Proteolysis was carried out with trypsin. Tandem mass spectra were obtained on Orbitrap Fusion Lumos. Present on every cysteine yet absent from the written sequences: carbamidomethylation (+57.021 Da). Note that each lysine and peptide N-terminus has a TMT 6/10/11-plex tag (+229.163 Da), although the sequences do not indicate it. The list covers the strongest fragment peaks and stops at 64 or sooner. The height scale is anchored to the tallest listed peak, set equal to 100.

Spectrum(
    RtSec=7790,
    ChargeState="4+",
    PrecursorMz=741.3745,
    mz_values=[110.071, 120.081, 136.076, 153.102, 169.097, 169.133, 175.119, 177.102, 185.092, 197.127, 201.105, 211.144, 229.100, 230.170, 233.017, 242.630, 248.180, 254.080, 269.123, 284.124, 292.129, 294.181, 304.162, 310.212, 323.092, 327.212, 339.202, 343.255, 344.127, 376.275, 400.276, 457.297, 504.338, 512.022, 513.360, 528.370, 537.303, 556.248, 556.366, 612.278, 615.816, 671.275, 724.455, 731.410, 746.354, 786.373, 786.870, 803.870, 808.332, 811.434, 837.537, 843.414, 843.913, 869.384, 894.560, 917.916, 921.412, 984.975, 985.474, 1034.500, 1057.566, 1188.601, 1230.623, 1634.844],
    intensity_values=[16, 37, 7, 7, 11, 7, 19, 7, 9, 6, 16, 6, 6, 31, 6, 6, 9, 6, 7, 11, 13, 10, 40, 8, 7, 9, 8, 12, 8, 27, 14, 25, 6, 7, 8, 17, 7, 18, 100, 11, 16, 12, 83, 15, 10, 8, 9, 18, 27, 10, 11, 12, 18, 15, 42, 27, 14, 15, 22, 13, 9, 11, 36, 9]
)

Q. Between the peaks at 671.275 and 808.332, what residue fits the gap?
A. Subtraction gives 137.057, which matches the residue mass of histidine (H) (137.059).

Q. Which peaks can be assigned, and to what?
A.
m/z 175.119: y1
m/z 304.162: y2
m/z 556.248: y4
m/z 671.275: y5
m/z 808.332: y6
m/z 921.412: y7
m/z 1034.500: y8
m/z 1230.623: y10
m/z 615.816: y10++
m/z 746.354: y12++
m/z 803.870: y13++
m/z 869.384: y14++
m/z 917.916: y15++
m/z 612.278: y15+++
m/z 400.276: b2
m/z 457.297: b3
m/z 556.366: b4
m/z 724.455: b6
m/z 837.537: b7
m/z 894.560: b8
m/z 528.370: a4
m/z 169.097: int PA
m/z 169.133: int VP-CO
m/z 185.092: int SP
m/z 197.127: int VP
m/z 201.105: int PM-CO
m/z 229.100: int PM
m/z 292.129: int GFS
m/z 310.212: int PVL
m/z 339.202: int PALG
m/z 344.127: int PMN(+0.98)
m/z 110.071: immonium H
m/z 120.081: immonium F
m/z 230.170: whole tag

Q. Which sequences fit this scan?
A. AVGVPALGFSPMN(+0.98)CTPVLLHDHDER
Match probability: 0.99
Competing matches: none found

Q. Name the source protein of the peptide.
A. N-acyl-aliphatic-L-amino acid amidohydrolase (GFUS, A0ABI8A0W7), residues 404 to 428.

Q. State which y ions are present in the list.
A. y1, y2, y4, y5, y6, y7, y8, y10, y12, y13, y14 and y15.

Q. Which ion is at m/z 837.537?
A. The signal at m/z 837.537 corresponds to b7, namely the first 7 residues (AVGVPAL), charge 1+.